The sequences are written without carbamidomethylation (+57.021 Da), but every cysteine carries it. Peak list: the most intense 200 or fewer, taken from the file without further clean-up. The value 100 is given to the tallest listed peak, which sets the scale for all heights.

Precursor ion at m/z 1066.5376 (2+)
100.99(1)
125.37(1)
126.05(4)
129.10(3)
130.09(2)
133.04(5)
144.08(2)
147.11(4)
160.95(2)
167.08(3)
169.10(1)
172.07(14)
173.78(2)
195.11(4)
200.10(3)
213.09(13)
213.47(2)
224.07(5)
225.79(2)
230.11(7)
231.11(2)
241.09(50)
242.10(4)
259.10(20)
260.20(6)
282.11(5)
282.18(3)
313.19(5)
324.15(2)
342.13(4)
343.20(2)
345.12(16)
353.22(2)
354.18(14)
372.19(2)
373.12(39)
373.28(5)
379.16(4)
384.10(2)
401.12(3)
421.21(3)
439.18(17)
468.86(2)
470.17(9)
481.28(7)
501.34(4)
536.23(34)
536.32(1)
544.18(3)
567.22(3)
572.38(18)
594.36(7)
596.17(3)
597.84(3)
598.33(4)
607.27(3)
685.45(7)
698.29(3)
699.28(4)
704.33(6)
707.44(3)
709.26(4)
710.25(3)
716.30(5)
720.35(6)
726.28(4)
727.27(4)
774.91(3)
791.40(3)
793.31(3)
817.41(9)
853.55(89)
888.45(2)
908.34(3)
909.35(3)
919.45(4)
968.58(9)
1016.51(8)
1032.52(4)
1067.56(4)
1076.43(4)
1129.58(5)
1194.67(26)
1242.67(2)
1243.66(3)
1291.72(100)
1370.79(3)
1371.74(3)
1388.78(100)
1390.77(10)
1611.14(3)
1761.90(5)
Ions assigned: y1 (147.11), y2 (260.20), y3 (373.28), y4 (501.34), y5 (572.38), y6 (685.45), y8 (853.55), y9 (968.58), y11 (1194.67), y11²⁺ (597.84), y12 (1291.72), y13 (1388.78), y14²⁺ (774.91), b2 (172.07), b3 (259.10), b4 (372.19), y1-H2O (129.10), y1-NH3 (130.09), y13-NH3 (1371.74), b3-H2O (241.09), b4-H2O (354.18), b7-H2O (726.28), b7-NH3 (727.27), a2 (144.08), a3 (231.11), int. PA (169.10), int. PP (195.11), int. AQ (200.10), int. PD (213.09), int. PAI (282.18), int. IAQ (313.19), int. PPE (324.15), int. PED (342.13), int. PAIA (353.22), int. PDC (373.12), int. PPPE (421.21), int. PPED (439.18), int. PDCP (470.17), int. PAIAQ (481.28), int. PPPED (536.23), int. PDCPP (567.22), int. PAIAQL (594.36), int. PPEDPA (607.27), imm. C(cam) (133.04), b3-H2O isotope (242.10)
Possible peptides: {"NGSLPDCPPPEDPAIAQLLK": "firm"}
PTMs: only the fixed ones
Chemical formula: C93H150N24O31S
Mass error: -0.6 ppm
Explained intensity: 78%
Backbone bonds with an ion: 15 of 19
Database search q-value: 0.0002
Order not fixed by the main ion series: N1-G2, P5-D6, P10-E11, P13-A14

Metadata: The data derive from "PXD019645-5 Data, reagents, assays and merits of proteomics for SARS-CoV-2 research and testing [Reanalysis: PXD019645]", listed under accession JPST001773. The protein sample was treated with trypsin for digestion. MS/MS acquired on Orbitrap Fusion Lumos.